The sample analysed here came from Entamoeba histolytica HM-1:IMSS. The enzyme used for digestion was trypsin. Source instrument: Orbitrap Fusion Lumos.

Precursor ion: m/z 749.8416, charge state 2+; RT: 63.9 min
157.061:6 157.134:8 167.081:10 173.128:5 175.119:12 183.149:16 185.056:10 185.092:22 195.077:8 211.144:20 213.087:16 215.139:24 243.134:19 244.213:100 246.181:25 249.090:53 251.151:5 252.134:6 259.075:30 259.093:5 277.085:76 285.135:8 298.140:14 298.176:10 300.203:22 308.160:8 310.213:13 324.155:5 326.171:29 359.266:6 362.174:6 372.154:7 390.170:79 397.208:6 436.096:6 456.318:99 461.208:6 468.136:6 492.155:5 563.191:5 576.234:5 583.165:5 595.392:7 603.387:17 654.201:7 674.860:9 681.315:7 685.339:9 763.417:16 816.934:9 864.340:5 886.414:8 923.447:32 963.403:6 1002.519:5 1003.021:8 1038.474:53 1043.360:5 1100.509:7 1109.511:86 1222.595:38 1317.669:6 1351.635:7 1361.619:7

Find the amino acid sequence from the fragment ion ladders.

The precursor at m/z 749.8416 with charge 2+ has a neutral mass of 1497.669 Da.

y series, C-terminal residue first, counted from water plus a proton (19.018):
y2 246.181: +227.163 = possibly K + V
y3 359.266: +113.085 = L/I
y4 456.318: +97.052 = P
y5 603.387: +147.069 = F
y6 763.417: +160.030 = C(+57.02)
y7 923.447: +160.030 = C(+57.02)
y8 1038.474: +115.027 = D
y9 1109.511: +71.037 = A
y10 1222.595: +113.084 = L/I
y11 1351.635: +129.040 = E
What remains between the final y ion and the whole peptide (MH+)? 147.04 = M(+15.99)

Start at 1.007 (a proton) and follow the b series from the N-terminus:
b2 277.085: +276.078 = possibly E + M(+15.99)
b3 390.170: +113.085 = L/I
b4 461.208: +71.038 = A
b5 576.234: +115.026 = D
b 1043.360: +467.126 = a gap, left open

The steps fix M[Oxidation]ELADC[Carbamidomethyl]C[Carbamidomethyl]FPL<gap 227.163>, where a mass stands for residues that they leave open. Mass does not tell L from I, so L stands for either.

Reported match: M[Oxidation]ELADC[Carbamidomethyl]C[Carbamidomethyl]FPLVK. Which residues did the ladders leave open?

227.163 Da is VK, whose residues add up to 227.163.
Peptide mass: 1497.667 Da (calculated).

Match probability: 99%
Fragment ions: 456.318 -> y4 | 1109.511 -> y9 | 390.170 -> b3 | 277.085 -> b2 | 1038.474 -> y8 | 249.090 -> a2 | 1222.595 -> y10 | 923.447 -> y7 | 259.075 -> b2-H2O | 326.171 -> b3-CH4SO | 246.181 -> y2 | 215.139 -> internal EL-CO | 211.144 -> internal PL | 243.134 -> internal EL | 603.387 -> y5 | 763.417 -> y6 | 183.149 -> internal PL-CO | 213.087 -> b2-CH4SO | 310.213 -> internal PLV | 1351.635 -> y11 | 461.208 -> b4 | 468.136 -> internal C[Carbamidomethyl]C[Carbamidomethyl]F | 359.266 -> y3 | 397.208 -> b4-CH4SO | 436.096 -> internal DC[Carbamidomethyl]C[Carbamidomethyl] | 362.174 -> a3 | 576.234 -> b5 | 1043.360 -> b8 | 583.165 -> internal DC[Carbamidomethyl]C[Carbamidomethyl]F